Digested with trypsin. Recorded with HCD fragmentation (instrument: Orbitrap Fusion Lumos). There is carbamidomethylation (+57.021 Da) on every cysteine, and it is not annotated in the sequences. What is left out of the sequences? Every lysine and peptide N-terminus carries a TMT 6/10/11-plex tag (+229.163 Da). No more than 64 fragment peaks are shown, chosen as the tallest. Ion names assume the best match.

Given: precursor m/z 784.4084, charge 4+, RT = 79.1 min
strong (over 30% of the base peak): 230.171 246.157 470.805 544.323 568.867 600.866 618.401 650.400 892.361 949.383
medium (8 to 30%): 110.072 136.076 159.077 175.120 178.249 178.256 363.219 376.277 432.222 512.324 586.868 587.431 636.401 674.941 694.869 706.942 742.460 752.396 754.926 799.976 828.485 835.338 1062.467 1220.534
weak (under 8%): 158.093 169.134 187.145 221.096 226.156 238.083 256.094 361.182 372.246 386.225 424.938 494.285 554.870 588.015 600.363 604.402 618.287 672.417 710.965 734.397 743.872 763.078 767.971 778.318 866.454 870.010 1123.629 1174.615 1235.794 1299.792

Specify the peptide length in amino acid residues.
A total of 28 residues.

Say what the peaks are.
175.120 [y1 +R], 246.157 [y2 +A], 361.182 [y3 +D], 432.222 [y4 +A], 618.287 [y6 +GE], 778.318 [y7 +C], 835.338 [y8 +G], 892.361 [y9 +G], 949.383 [y10 +G], 1062.467 [y11 +I], 1220.534 [y13 +GT], 587.431 [b1 +K], 470.805 [b5²⁺], 544.323 [b6²⁺ +M[Oxidation]], 600.866 [b7²⁺ +L], 1299.792 [b8 +V], 650.400 [b8²⁺], 706.942 [b9²⁺ +L], 742.460 [b10²⁺ +A], 799.976 [b11²⁺ +D], 828.485 [b12²⁺ +G], 158.093 [y1-NH3], 1235.794 [b8-CH4SO], 870.010 [b13-H2O²⁺], 159.077 [int(GT)], 230.171 [tag ion]

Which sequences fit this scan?
KPGAQM[Oxidation]LVLADGTSAGTIGGGCGEADAR (confidence 99%)